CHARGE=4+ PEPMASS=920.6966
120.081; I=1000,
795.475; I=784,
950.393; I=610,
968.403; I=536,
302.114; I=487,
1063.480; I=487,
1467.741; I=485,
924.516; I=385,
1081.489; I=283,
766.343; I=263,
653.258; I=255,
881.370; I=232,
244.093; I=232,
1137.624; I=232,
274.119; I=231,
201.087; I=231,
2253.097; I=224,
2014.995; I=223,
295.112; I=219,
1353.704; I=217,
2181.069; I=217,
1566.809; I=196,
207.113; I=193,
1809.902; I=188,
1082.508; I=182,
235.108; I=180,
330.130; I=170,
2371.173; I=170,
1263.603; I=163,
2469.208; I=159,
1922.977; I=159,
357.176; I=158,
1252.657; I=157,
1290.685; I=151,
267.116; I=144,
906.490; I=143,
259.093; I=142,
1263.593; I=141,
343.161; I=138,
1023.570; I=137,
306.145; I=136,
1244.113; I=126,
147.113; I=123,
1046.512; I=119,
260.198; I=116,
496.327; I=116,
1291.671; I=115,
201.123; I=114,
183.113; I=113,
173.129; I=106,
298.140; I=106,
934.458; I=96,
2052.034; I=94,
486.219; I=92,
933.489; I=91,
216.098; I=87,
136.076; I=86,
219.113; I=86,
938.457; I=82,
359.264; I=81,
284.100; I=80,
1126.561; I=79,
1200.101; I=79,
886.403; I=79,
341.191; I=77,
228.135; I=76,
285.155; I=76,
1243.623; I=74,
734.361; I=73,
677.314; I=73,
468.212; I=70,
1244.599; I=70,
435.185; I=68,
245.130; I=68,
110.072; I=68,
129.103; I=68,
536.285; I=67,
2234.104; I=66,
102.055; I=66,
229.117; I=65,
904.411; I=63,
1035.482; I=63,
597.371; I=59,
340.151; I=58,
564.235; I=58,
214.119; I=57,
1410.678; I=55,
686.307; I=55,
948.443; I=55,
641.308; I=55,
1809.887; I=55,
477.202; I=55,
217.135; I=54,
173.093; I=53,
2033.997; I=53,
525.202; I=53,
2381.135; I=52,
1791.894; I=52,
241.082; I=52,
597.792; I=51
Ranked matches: {"M(+15.99)FTEQLDSIISFAEELNEVNTDNVEPTTHVLK": "very high, 99%"}
Formula: C160H251N39O58S
Precursor mass error: -1.0 ppm
Intensity explained: 77%
Backbone bonds with an ion: 27 of 31
Protein: Glutamyl-tRNA(Gln) amidotransferase subunit C (gatC, O06492)
Location: 27-58
Species: Bacillus subtilis
Peak annotations:
102.06  immonium E
110.07  immonium H
120.08  immonium F
129.10  y1-H2O
147.11  y1
173.09  int. AE-CO
173.13  int. SI-CO
183.11  int. SI-H2O
201.09  int. AE
201.12  int. SI
207.11  int. SF-CO
214.12  int. VN
216.10  int. NT
219.11  int. FA
228.14  int. LN
229.12  int. LD
235.11  int. SF
241.08  int. EE-H2O
244.09  int. NE
259.09  int. EE
260.20  y2
267.12  a2
295.11  b2
306.15  int. SFA
330.13  int. AEE
343.16  int. NEV
357.18  int. QLD
359.26  y3
435.19  int. SFAE
477.20  int. FAEE
486.22  int. EQLD
496.33  y4
525.20  b4
536.29  int. PTTHV
597.37  y5
653.26  b5
766.34  b6
795.48  y7
881.37  b7
904.41  b8-CH4SO
906.49  y8-H2O
924.52  y8
950.39  b8-H2O
968.40  b8
1023.57  y9
1063.48  b9-H2O
1081.49  b9
1082.51  y19-NH3^2+
1126.56  y20^2+
1137.62  y10
1200.10  y21^2+
1243.62  y22^2+
1252.66  y11
1263.59  b11-H2O
1353.70  y12
1410.68  b12-H2O
1467.74  y13
1566.81  y14
1791.89  y16-H2O
1809.90  y16
1922.98  y17
2034.00  y18-H2O
2052.03  y18
2181.07  y19
2234.10  y20-H2O
2381.14  y21-H2O
2469.21  y22-NH3

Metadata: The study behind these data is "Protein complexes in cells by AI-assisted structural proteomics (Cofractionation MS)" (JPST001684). The biological source of the sample is Bacillus subtilis subsp. subtilis str. 168. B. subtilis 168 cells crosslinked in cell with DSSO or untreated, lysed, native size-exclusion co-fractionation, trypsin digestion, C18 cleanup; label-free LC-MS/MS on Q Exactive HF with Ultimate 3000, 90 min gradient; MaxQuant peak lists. Experimental condition: strain: 168. Peptides were generated by digestion with trypsin.